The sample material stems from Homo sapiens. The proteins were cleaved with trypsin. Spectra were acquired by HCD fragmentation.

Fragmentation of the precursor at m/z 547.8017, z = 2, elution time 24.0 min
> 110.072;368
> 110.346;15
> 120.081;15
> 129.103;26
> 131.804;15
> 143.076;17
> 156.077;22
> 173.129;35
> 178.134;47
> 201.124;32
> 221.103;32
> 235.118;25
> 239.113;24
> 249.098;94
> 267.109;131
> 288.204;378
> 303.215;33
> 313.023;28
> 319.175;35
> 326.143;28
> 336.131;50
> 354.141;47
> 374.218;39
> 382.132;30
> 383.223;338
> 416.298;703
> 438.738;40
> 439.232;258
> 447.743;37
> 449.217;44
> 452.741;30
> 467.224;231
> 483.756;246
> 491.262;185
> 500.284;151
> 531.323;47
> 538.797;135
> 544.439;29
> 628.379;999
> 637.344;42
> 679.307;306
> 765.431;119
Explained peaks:
303.22 → y2
416.30 → y3
531.32 → y4
628.38 → y5
765.43 → y6
383.22 → y6²⁺
447.74 → y7²⁺
491.26 → y8²⁺
201.12 → b2
467.22 → b4
679.31 → b6
129.10 → y1-H2O
374.22 → y6-H2O²⁺
438.74 → y7-H2O²⁺
439.23 → y7-NH3²⁺
449.22 → b4-H2O
173.13 → a2
538.80 → p-H2O²⁺
235.12 → int HP
239.11 → int EH-CO
249.10 → int EH-H2O
267.11 → int EH
336.13 → int SEH-H2O
354.14 → int SEH
110.07 → imm H
Match: LSEHPDIRK (confidence 99%)
Modified residues: none
Formula: C47H79N15O15
Calculated monoisotopic mass: 1093.5880 Da
Mass error: +0.8 ppm
Share of listed intensity explained: 79%
Bonds covered: 7 of 8
Protein match: Mitochondrial 10-formyltetrahydrofolate dehydrogenase (ALDH1L2, Q3SY69)
Location: 658-666